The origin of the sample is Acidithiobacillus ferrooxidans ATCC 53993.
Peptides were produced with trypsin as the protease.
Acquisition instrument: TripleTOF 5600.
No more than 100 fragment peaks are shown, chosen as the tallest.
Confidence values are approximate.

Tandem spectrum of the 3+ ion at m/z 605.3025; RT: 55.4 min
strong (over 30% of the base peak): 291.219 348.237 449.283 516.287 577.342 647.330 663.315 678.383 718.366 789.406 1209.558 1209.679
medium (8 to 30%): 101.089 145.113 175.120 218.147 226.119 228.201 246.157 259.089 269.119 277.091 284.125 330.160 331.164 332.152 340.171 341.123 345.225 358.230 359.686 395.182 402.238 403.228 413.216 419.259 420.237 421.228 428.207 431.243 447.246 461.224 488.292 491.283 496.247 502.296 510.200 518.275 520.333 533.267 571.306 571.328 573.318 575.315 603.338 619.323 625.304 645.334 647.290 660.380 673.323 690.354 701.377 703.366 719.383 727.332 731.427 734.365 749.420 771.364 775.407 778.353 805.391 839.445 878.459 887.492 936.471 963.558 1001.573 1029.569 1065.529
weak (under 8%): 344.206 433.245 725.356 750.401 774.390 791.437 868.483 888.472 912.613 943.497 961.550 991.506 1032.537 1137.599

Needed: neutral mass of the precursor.
1812.886 Da, which is the difference m/z − 1.00728 multiplied by 3.

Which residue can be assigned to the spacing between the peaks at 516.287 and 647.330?
They sit 131.043 apart, and that matches methionine (M) (residue mass 131.040).

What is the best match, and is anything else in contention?
1. (itraq4)-TVGNMAAM(ox)EATGATGK(itraq4), 0.99

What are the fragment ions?
516.287 -> b4, 647.330 -> b5, 718.366 -> b6, 789.406 -> b7, 348.237 -> y2, 449.283 -> y3, 291.219 -> y1, 577.342 -> y5, 678.383 -> y6, 246.157 -> b1, 749.420 -> y7, 488.292 -> a4, 345.225 -> b2, 660.380 -> y6-18, 878.459 -> y8, 731.427 -> y7-18, 1032.537 -> y10-64

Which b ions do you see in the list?
b1, b2, b4, b5, b6 and b7.

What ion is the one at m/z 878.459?
At m/z 878.459 the ion is y8, which denotes the last 8 residues (EATGATGK), charge 1+.

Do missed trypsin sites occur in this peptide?
No missed cleavages.

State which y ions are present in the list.
y1, y2, y3, y5, y6, y7 and y8.